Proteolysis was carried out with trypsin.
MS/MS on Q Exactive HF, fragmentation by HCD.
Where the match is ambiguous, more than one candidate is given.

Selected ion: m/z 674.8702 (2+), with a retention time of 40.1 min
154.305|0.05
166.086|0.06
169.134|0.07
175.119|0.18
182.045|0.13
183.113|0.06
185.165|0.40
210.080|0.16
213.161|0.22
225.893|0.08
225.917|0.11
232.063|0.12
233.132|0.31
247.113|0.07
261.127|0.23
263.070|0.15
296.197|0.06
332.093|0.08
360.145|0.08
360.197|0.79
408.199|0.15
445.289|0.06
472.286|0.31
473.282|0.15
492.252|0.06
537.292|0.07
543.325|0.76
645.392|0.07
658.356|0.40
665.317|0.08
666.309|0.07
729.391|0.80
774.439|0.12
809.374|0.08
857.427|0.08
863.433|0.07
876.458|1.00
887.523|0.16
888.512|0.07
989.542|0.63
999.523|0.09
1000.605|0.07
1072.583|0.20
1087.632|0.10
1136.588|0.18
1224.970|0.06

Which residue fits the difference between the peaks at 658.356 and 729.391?
gap=71.035; residue=alanine (A); residue mass=71.037

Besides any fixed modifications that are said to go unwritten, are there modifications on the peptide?
Yes, this peptide has oxidation on M3.

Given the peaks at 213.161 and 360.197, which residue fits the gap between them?
The peaks are 147.036 apart, matching methionine (M) with oxidation with residue mass 147.035.

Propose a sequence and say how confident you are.
LVM(ox)LFADAPSIR (99%)

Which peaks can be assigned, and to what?
175.119 = y1, 185.165 = a2, 213.161 = b2, 233.132 = int(M(ox)L-CO), 247.113 = int(VM(ox)), 261.127 = int(M(ox)L), 296.197 = b3-CH4SO, 360.197 = b3, 408.199 = int(M(ox)LF), 472.286 = y4, 473.282 = b4, 543.325 = y5, 658.356 = y6, 729.391 = y7, 876.458 = y8, 989.542 = y9, 1072.583 = y10-CH4SO, 1136.588 = y10

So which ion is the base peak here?
The annotation at m/z 876.458 is y8, which stands for the last 8 residues (FADAPSIR), charge 1+.